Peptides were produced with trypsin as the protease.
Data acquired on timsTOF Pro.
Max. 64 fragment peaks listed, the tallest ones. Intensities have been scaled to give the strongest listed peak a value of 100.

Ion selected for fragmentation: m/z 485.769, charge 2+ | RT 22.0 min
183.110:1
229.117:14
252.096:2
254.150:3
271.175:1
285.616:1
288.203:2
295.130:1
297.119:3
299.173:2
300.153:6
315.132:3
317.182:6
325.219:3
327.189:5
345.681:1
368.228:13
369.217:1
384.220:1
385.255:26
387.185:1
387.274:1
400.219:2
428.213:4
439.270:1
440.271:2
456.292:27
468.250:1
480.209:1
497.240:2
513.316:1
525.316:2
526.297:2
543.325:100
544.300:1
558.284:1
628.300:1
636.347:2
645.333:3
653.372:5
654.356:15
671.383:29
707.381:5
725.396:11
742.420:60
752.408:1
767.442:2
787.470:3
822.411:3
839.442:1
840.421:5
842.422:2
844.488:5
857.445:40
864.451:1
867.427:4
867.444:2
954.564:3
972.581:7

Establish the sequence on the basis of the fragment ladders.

A precursor at m/z 485.769 with charge 2+ means a neutral mass of 969.523 Da.

The y series is read from the C-terminus and starts from water plus a proton (19.018):
y2 288.203: +269.185 = a gap that could be L/I + R
y3 385.255: +97.052 = P
y4 456.292: +71.037 = A
y5 543.325: +87.033 = S
y6 671.383: +128.058 = Q
y7 742.420: +71.037 = A
y8 857.445: +115.025 = D
End of the y ladder to MH+: 113.09 = L/I

Stepping through the b ions from the N-terminus, beginning from a proton (1.007):
b2 229.117: +228.110 = a gap that could be D + L/I, or E + V, or M + P
b3 300.153: +71.036 = A
b4 428.213: +128.060 = Q

From these steps alone: LDAQSAP<gap 269.185>. Read L as L or I.

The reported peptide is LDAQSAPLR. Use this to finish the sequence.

LR accounts for the 269.185 gap (calc. 269.185).
The peptide's calculated mass is 969.524 Da.

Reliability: near certain, 99%
Labelled peaks: b2 = 229.117; y2-NH3 = 271.175; y2 = 288.203; b3 = 300.153; y6-H2O(2+) = 327.189; y3-NH3 = 368.228; y3 = 385.255; a4 = 400.219; b4 = 428.213; y4-NH3 = 439.270; y4 = 456.292; b5-H2O = 497.240; y5-H2O = 525.316; y5-NH3 = 526.297; y5 = 543.325; y6-H2O = 653.372; y6-NH3 = 654.356; y6 = 671.383; y7-NH3 = 725.396; y7 = 742.420; y8-H2O = 839.442; y8-NH3 = 840.421; y8 = 857.445